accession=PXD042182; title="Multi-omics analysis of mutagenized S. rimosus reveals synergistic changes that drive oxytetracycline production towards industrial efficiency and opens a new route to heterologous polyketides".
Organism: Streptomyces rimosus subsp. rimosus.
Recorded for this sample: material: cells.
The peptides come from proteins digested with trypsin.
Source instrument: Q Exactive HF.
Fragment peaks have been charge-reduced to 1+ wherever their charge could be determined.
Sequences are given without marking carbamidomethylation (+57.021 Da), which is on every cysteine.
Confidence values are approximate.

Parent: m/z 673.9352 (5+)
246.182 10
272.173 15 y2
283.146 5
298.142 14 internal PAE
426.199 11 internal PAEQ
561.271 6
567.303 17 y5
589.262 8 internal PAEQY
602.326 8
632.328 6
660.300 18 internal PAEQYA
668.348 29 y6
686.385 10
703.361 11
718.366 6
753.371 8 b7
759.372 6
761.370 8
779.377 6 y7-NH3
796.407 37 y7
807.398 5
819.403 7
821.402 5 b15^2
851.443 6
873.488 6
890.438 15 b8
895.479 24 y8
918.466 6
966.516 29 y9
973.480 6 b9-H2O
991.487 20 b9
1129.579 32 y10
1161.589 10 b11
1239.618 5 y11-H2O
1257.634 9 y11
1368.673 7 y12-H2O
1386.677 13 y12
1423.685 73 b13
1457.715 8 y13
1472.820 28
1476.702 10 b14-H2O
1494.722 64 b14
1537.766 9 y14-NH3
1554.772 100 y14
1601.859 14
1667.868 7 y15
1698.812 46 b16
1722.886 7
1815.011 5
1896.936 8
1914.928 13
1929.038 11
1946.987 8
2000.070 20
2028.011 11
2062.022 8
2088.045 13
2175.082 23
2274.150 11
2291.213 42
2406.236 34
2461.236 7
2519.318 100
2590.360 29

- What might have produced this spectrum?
  MTGHNVLHTLGFDAFGLPAEQYAVQTGTHPR, firm, 99%

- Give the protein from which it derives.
  Leucine--tRNA ligase (leuS, A0ABY3Z6D1), residues 93 to 123.

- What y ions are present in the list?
  y2, y5, y6, y7, y8, y9, y10, y11, y12, y13, y14 and y15.